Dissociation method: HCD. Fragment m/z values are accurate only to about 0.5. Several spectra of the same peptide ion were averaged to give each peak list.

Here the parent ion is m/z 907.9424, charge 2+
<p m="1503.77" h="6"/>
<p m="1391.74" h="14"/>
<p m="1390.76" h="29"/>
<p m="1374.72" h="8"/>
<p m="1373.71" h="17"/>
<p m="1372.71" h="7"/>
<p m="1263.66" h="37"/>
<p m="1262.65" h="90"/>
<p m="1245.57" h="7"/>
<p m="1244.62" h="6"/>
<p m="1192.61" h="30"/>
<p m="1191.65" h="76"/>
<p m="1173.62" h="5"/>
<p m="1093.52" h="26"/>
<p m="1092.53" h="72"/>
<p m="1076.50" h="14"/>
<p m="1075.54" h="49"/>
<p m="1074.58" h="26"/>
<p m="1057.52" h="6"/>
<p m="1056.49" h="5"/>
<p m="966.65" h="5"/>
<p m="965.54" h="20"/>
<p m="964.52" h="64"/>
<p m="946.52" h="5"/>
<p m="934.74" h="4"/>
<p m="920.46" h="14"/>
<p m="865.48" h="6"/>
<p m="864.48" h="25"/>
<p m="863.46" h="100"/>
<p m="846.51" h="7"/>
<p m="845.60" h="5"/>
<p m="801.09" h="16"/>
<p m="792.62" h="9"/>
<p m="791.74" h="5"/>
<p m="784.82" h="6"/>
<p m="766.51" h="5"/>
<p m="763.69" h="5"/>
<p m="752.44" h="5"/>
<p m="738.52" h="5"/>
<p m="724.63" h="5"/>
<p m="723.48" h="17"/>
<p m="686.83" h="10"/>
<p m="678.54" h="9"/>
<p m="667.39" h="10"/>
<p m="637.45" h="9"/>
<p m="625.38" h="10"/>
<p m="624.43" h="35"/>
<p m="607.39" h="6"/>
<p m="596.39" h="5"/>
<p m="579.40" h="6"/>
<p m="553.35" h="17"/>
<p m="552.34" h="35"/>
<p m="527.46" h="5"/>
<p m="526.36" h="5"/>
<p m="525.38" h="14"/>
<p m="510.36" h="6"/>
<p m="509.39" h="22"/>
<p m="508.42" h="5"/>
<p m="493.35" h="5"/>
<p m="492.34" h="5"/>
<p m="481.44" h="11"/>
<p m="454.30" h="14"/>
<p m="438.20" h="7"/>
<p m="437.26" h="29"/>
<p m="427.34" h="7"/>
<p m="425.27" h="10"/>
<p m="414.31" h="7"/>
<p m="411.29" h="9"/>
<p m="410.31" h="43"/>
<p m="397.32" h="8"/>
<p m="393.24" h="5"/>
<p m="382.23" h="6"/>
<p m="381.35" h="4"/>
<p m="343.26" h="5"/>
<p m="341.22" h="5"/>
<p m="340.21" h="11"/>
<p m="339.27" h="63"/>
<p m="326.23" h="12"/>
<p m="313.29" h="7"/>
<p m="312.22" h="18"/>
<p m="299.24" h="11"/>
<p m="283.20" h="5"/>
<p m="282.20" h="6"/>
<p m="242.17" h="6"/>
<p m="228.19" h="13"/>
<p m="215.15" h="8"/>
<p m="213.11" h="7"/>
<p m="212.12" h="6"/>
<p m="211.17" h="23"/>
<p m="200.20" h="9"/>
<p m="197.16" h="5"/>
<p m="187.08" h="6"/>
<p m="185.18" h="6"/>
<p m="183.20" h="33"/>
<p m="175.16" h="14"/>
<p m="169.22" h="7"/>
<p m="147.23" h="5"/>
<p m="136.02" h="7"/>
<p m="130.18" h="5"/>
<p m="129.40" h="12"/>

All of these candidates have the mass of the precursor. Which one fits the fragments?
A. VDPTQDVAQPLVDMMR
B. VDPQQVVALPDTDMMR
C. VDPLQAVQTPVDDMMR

Candidate C. Totals of matched b and y ions: 10 for A, 14 for B and 21 for C.

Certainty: 99%
Matched peaks: 175.16 [y1], 197.16 [b2-H2O], 215.15 [b2], 312.22 [b3], 397.32 [a4], 425.27 [b4], 437.26 [y3], 438.20 [y3 isotope], 525.38 [a5], 552.34 [y4], 553.35 [b5], 607.39 [b6-NH3], 624.43 [b6], 625.38 [b6 isotope], 667.39 [y5], 723.48 [b7], 724.63 [b7 isotope], 752.44 [y13++], 766.51 [y6], 801.09 [y14++], 846.51 [y7-NH3], 863.46 [y7], 864.48 [y7 isotope], 946.52 [y8-H2O], 964.52 [y8], 965.54 [y8 isotope], 1074.58 [y9-H2O], 1075.54 [y9-NH3], 1076.50 [y9-NH3 isotope], 1092.53 [y9], 1093.52 [y9 isotope], 1173.62 [y10-H2O], 1191.65 [y10], 1192.61 [y10 isotope], 1244.62 [y11-H2O], 1262.65 [y11], 1372.71 [y12-H2O], 1373.71 [y12-NH3], 1374.72 [y12-NH3 isotope], 1390.76 [y12], 1391.74 [y12 isotope], 1503.77 [y13]